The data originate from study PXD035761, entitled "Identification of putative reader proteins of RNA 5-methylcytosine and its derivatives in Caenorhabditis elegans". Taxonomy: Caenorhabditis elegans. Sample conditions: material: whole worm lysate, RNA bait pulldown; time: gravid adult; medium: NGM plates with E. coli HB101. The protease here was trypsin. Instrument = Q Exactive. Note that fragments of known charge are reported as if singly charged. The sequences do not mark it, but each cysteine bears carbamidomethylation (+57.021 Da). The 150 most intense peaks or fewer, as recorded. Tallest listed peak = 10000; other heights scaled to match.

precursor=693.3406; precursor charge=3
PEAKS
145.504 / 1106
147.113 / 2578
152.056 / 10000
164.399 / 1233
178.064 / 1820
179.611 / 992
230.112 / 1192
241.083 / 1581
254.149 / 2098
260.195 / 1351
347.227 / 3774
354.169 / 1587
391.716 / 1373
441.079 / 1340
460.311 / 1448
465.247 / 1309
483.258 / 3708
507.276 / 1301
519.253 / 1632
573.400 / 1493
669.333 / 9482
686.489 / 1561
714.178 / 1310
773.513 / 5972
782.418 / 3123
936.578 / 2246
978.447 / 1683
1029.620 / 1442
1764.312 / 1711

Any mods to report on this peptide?
Yes, the following: cyclisation to pyroglutamate on the N-terminus.

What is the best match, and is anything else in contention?
[Gln->pyro-Glu]-QEIECQNQEYSLLLSIK (high, 99%)

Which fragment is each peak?
773.513 [y7] | 347.227 [y3] | 147.113 [y1] | 936.578 [y8] | 354.169 [b3] | 241.083 [b2] | 686.489 [y6] | 573.400 [y5] | 460.311 [y4] | 260.195 [y2]

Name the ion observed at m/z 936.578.
m/z 936.578 is due to y8, that is, the last 8 residues (YSLLLSIK), charge 1+.

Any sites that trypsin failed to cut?
None were missed.

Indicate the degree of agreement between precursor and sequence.
The computed m/z is 693.3419; the error is therefore -1.8 ppm.